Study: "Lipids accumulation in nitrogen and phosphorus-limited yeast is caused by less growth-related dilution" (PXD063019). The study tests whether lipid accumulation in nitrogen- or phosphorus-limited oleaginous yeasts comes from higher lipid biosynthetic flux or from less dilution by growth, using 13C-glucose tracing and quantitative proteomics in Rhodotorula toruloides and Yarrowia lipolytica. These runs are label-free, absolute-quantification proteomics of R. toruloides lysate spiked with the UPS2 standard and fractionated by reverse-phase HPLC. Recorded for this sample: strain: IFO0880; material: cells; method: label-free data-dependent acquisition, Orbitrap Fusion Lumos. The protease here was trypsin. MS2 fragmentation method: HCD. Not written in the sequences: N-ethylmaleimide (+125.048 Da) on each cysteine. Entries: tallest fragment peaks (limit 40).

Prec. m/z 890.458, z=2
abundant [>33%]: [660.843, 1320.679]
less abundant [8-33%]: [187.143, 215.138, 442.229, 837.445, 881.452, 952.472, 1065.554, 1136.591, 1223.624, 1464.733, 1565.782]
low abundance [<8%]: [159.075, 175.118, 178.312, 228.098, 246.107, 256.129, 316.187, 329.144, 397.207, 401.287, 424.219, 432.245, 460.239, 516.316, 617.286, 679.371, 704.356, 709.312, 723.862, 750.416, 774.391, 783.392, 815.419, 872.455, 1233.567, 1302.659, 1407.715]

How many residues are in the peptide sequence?
Number of residues: 17.

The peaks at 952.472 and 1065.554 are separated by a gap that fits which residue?
The observed gap, 113.082, agrees with the residue mass of leucine or isoleucine (L/I), 113.084.

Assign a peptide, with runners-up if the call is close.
{"TLTGSPSAIDSAYDIIR": "high, 99%"}

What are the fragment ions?
159.08 is int TG, 175.12 is y1, 187.14 is a2, 215.14 is b2, 228.10 is int TGS-H2O, 246.11 is int TGS, 256.13 is int PSA, 316.19 is b3, 329.14 is int GSPS, 401.29 is y3, 432.25 is a5, 442.23 is b5-H2O, 460.24 is b5, 516.32 is y4, 660.84 is y12++, 679.37 is y5, 704.36 is y13++, 723.86 is y14-H2O++, 750.42 is y6, 774.39 is y15-H2O++, 783.39 is y15++, 837.45 is y7, 881.45 is prec-H2O++, 952.47 is y8, 1065.55 is y9, 1136.59 is y10, 1223.62 is y11, 1302.66 is y12-H2O, 1320.68 is y12, 1407.72 is y13, 1464.73 is y14, 1565.78 is y15

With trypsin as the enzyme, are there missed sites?
It has none.

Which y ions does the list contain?
y1, y3, y4, y5, y6, y7, y8, y9, y10, y11, y12, y13, y14 and y15.

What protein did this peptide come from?
K Homology domain-containing protein (AAT19DRAFT_13109, A0A2T0ADL2, Rhodotorula toruloides), residues 1329 to 1345 (not unique: other genes encoding it, 2).